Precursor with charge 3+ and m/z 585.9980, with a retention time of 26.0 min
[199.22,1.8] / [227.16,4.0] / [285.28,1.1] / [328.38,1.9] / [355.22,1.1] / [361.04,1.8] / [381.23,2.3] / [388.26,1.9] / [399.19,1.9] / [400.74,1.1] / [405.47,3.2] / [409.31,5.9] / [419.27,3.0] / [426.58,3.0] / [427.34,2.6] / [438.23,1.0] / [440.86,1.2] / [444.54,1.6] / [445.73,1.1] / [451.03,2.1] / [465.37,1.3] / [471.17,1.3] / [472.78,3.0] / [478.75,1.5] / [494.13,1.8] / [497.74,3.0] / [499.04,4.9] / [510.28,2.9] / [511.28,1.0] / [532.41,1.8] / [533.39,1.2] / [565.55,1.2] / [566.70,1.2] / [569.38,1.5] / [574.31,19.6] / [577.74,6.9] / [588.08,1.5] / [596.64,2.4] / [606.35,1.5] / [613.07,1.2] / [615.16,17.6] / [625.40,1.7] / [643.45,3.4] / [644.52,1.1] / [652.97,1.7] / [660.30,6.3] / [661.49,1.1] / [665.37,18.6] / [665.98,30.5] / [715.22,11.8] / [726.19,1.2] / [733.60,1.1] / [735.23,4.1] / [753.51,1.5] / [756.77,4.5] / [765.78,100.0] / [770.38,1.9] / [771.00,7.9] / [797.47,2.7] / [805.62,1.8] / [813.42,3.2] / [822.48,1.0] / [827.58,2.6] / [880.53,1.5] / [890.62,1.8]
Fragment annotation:
227.16 b2
409.31 b4-18
615.16 y11^2
660.30 y6
661.49 y6+i
665.37 y12^2
715.22 y13^2
765.78 y14^2
Candidates:
1. LLTVTPIKDDQGNTIK | high, 99%
Modifications: none
Calculated mass: 1754.9778 Da
Precursor error: -3.2 ppm
Matched intensity: 49%
Backbone bonds with an ion: 5 of 15
Order taken from the database: P6-D10, Q11-K16

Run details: The sample was prepared from Arabidopsis thaliana. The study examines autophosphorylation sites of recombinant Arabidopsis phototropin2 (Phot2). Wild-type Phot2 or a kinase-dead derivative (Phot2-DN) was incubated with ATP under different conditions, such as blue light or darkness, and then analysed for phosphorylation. Enzyme: trypsin. Spectra were recorded on LTQ Orbitrap using CID fragmentation. Fragment tolerance: 0.5 m/z.